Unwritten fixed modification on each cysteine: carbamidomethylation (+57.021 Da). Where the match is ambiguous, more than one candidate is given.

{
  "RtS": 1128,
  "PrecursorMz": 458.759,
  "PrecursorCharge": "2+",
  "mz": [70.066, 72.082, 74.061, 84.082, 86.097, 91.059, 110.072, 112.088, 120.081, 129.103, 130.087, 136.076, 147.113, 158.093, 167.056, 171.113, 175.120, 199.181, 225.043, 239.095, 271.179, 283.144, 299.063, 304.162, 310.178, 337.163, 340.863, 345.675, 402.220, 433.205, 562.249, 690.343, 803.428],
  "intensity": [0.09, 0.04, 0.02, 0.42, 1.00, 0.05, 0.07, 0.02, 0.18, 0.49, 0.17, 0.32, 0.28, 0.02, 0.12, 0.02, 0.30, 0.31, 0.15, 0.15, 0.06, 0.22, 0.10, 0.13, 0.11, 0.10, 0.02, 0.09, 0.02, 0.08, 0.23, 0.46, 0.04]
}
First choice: LIKEEER
Assignment confidence: 99%
Modified residues: none | Observed mass: 915.503 Da
Annotated peaks: 175.120 is y1+, 304.162 is y2+, 433.205 is y3+, 562.249 is y4+, 690.343 is y5+, 345.675 is y5++, 803.428 is y6+, 402.220 is y6++, 158.093 is y1-NH3+, 337.163 is y5-NH3++, 199.181 is a2+, 84.082 is imm. K-NH3, 86.097 is imm. L/I, 112.088 is imm. R-NH3

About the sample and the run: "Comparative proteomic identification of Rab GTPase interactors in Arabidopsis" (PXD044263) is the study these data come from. The specimen is from Arabidopsis thaliana. Sample conditions: strain: Col-0; material: roots; treatment: naphthyl acetic acid; dose: 5 µM; time: 3 days after treatment (17 days growth); medium: 0.3x Murashige and Skoog, 1% sucrose, liquid; extract: anti-GFP co-immunoprecipitation of crosslinked microsomes. For digestion, trypsin was used. Data were collected on Q Exactive.